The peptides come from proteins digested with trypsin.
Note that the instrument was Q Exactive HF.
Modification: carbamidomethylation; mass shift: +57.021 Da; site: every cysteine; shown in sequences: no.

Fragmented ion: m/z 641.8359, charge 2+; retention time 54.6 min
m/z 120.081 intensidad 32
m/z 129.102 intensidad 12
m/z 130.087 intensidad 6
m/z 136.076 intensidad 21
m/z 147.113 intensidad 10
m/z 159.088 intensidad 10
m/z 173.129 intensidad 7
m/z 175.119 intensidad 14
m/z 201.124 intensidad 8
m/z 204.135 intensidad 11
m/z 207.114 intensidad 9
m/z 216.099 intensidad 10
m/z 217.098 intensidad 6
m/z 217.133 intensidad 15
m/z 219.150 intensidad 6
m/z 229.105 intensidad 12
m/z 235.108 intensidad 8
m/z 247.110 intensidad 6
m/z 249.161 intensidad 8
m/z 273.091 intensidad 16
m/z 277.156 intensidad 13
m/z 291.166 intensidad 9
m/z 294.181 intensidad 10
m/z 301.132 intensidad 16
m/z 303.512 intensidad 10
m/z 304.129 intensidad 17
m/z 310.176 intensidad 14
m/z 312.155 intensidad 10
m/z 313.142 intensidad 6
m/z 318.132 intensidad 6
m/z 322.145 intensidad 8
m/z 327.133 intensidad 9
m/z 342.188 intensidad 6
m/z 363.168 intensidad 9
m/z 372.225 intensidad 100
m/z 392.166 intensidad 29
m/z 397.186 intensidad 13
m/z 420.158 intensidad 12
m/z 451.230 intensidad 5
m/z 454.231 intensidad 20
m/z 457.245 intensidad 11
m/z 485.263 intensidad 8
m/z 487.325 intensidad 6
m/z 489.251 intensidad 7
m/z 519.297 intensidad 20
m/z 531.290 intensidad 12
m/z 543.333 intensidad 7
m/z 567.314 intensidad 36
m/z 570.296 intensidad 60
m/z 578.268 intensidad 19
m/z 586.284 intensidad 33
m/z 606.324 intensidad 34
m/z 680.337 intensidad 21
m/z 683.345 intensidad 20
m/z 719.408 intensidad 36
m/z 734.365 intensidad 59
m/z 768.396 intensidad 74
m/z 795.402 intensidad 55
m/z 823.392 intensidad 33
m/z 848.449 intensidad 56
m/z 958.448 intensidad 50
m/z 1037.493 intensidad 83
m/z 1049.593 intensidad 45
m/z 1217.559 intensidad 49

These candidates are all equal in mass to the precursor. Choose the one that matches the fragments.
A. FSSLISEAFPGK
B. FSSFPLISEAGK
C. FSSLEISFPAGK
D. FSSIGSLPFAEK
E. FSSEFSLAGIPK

C, which is FSSLEISFPAGK. Per candidate, the matched b and y ions number 6 for A, 4 for B, 9 for C, 4 for D and 3 for E.

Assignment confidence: 0.99
Assignments: immonium F (120.081) | y1-H2O (129.102) | y1-NH3 (130.087) | y1 (147.113) | y2 (204.135) | a2 (207.114) | b2-H2O (217.098) | b2 (235.108) | b3-H2O (304.129) | b3 (322.145) | y4 (372.225) | y5 (519.297) | y6 (606.324) | y7 (719.408) | y8 (848.449)